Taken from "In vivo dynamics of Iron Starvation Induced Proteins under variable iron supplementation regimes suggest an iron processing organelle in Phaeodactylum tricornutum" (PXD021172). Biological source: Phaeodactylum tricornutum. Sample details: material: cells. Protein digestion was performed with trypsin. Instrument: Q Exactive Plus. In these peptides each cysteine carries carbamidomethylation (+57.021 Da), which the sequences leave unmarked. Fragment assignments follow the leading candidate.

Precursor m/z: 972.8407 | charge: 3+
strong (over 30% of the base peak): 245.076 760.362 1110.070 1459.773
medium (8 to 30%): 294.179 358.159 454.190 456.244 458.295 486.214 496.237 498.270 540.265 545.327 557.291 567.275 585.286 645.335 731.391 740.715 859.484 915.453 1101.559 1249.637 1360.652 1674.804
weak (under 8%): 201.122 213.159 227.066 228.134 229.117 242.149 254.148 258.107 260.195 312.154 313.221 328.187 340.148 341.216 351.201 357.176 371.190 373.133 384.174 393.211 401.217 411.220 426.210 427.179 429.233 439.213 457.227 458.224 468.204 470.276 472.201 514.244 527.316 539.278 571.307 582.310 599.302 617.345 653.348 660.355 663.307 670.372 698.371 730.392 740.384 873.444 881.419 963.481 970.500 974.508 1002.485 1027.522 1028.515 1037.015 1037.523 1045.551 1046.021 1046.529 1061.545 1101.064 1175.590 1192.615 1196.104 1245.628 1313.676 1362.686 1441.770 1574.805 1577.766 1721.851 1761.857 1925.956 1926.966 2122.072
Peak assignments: 260.195 y2 +LK; 458.295 y4 +PT; 545.327 y5 +S; 660.355 y6 +D; 731.391 y7 +A; 859.484 y8 +K; 974.508 y9 +D; 1045.551 y10 +A; 1192.615 y11 +F; 1249.637 y12 +G; 1459.773 y14 +PL; 730.392 y14^2; 1574.805 y15 +D; 1721.851 y16 +F; 1925.956 y18 +GF; 963.481 y18^2; 2122.072 y20 +PV; 1061.545 y20^2; 1110.070 y21^2 +P; 245.076 b2 +ED; 358.159 b3 +L; 457.227 b4 +V; 514.244 b5 +G; 585.286 b6 +A; 698.371 b7 +I; 527.316 y5-H2O; 1028.515 y10-NH3; 1175.590 y11-NH3; 1441.770 y14-H2O; 1101.064 y21-H2O^2; 1101.559 y21-NH3^2; 227.066 b2-H2O; 340.148 b3-H2O; 439.213 b4-H2O; 496.237 b5-H2O; 567.275 b6-H2O; 429.233 a4; 557.291 a6; 670.372 a7; 201.122 internal-DL-CO; 213.159 internal-LV; 228.134 internal-VGA; 229.117 internal-DL; 242.149 internal-GAI; 254.148 internal-PVG; 294.179 internal-PPV; 328.187 internal-DLV; 341.216 internal-LVGA; 351.201 internal-PPVG; 401.217 internal-PVGF; 498.270 internal-PPVGF; 645.335 internal-PPVGFF; 663.307 internal-PVGFFD; 1926.966 y18+i
Top candidate: EDLVGAIPPVGFFDPLGFADKADSPTLK
Conf.: very high, 99%
Formula: C136H206N30O41 | Precursor mass error: +1.6 ppm | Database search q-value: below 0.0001 | From protein: Uncharacterized protein (PTTT1_LOCUS39300, A0A8J9SEX7) | Position in protein: 2-29 | Neutral mass: 2915.500 Da | Order not fixed by the main ion series: E1-D2, P9-V10, G11-F12, P15-L16, P25-T26, L27-K28